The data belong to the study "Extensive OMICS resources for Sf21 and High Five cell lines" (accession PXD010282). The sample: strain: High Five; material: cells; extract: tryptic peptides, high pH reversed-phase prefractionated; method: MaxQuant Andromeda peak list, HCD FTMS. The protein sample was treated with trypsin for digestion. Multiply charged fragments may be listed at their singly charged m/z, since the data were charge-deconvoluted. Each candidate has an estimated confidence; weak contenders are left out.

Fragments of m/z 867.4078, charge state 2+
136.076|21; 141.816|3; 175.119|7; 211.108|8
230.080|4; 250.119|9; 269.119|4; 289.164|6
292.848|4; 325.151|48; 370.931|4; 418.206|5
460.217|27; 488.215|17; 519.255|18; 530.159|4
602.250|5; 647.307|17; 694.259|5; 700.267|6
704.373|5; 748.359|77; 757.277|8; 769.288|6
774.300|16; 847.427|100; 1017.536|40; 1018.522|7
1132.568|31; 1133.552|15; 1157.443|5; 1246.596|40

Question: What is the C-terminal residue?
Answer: Arginine [R].

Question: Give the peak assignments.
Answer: [(175.12, "y(1) +R"), (289.16, "y(2) +N"), (418.21, "y(3) +E"), (519.26, "y(4) +T"), (647.31, "y(5) +Q"), (748.36, "y(6) +T"), (847.43, "y(7) +V"), (1017.54, "y(9) +GI"), (1132.57, "y(10) +D"), (1246.60, "y(11) +N"), (211.11, "b(2) +(-17.03)-QV"), (325.15, "b(3) +N"), (488.22, "b(4) +Y"), (602.25, "b(5) +N"), (774.30, "b(7) +DG"), (700.27, "b(6)-NH3"), (757.28, "b(7)-NH3"), (460.22, "a(4)"), (230.08, "int. ND"), (136.08, "Imm-Y")]

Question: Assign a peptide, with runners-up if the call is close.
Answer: (-17.03)-QVNYNDGIVTQTENR
Est. probability: 99%

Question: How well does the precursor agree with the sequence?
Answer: Against the calculated m/z of 867.4081, the error is -0.3 ppm.

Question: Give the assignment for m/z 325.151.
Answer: The identity of the m/z 325.151 peak is b(3): the first 3 residues (QVN), charge 1+.

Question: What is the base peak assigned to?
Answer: m/z 847.427 represents y(7), namely the last 7 residues (VTQTENR), charge 1+.

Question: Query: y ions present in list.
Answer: y1, y2, y3, y4, y5, y6, y7, y9, y10 and y11.